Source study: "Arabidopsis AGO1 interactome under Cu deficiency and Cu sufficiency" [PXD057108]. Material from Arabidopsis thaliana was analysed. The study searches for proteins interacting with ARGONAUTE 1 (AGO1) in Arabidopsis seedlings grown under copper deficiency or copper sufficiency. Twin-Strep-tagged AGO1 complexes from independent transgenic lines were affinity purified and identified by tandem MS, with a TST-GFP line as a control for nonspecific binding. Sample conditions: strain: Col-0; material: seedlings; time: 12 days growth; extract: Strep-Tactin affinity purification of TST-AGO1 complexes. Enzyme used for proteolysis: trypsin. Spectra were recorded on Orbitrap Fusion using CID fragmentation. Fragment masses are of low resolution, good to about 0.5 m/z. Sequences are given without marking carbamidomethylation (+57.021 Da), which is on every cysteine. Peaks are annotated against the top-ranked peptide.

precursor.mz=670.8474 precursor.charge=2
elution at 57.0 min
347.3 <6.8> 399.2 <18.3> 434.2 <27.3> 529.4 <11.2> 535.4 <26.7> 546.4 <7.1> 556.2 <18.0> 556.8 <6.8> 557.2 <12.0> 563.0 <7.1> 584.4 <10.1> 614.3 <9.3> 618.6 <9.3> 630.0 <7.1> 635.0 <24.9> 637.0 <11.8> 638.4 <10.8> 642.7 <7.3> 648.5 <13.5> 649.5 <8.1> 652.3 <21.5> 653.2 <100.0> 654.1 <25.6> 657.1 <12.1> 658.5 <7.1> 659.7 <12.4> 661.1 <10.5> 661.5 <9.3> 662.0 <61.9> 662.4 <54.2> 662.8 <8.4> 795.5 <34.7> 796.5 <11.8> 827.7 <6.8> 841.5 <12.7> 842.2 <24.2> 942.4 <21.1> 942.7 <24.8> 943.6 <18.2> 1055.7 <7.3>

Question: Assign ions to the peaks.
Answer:
m/z 347.3: y(3)
m/z 399.2: b(4)
m/z 434.2: y(4)
m/z 529.4: b(5)-NH3
m/z 535.4: y(5)
m/z 546.4: b(5)
m/z 648.5: y(6)
m/z 662.0: p-H2O 2+
m/z 795.5: y(7)
m/z 796.5: y(7) M+1
m/z 942.7: y(8)
m/z 943.6: y(8) M+1
m/z 1055.7: y(9)

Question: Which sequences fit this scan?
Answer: NGNLFFLTSAEK [99%]

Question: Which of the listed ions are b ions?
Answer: b4 and b5.

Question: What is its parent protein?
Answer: Prefoldin chaperone subunit family protein (C24_LOCUS3924, A0A5S9WNC9), residues 40 to 51; number of other genes with the same peptide: 1.

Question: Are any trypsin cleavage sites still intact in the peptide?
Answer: None were missed.

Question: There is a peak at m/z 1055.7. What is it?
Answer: The ion y(9) gives the peak at m/z 1055.7; it corresponds to the last 9 residues (LFFLTSAEK), charge 1+.